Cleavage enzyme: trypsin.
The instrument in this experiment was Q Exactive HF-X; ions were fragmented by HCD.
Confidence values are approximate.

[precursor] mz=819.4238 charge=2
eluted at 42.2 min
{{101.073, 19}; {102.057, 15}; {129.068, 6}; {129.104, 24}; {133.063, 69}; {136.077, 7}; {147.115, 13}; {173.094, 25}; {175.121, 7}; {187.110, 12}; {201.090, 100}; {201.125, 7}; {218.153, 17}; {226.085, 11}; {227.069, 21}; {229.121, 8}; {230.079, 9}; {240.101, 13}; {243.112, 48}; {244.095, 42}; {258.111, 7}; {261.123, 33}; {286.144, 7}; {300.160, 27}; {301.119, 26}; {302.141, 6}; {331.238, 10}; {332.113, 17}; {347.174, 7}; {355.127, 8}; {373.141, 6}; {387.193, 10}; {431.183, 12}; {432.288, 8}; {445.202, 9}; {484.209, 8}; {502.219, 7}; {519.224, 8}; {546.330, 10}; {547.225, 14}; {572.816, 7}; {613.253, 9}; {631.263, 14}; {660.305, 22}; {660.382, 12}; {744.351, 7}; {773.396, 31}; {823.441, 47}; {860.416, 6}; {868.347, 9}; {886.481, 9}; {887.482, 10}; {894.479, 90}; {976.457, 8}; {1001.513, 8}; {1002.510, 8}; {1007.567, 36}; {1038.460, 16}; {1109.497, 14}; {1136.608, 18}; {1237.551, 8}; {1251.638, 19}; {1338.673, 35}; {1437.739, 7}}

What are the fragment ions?
y1 +K = 147.115, y2 +A = 218.153, y3 +L = 331.238, y4 +T = 432.288, y5 +N = 546.330, y6 +N = 660.382, y7 +Y = 823.441, y8 +A = 894.479, y9 +I = 1007.567, y10 +E = 1136.608, y11 +D = 1251.638, y12 +S = 1338.673, y13 +V = 1437.739, b2 +AE = 201.090, b3 +V = 300.160, b4 +S = 387.193, b5 +D = 502.219, b6 +E = 631.263, b7 +I = 744.351, y1-H2O = 129.104, y2-NH3 = 201.125, b5-H2O = 484.209, b6-H2O = 613.253, a2 = 173.094, int(VS) = 187.110, int(EV) = 229.121, int(VSD) = 302.141, int(SDE) = 332.113, int(EVSD) = 431.183, int(SDEI) = 445.202, immonium E = 102.057, immonium Y = 136.077

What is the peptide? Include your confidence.
* AEVSDEIAYNNTLAK	90%

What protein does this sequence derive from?
Nitroreductase family protein (C122C_0548, A0A9Q3XVZ4, Leuconostoc gasicomitatum), residues 70 to 84.

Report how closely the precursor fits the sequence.
m/z calculated: 819.4045. Resulting error: +23.6 ppm.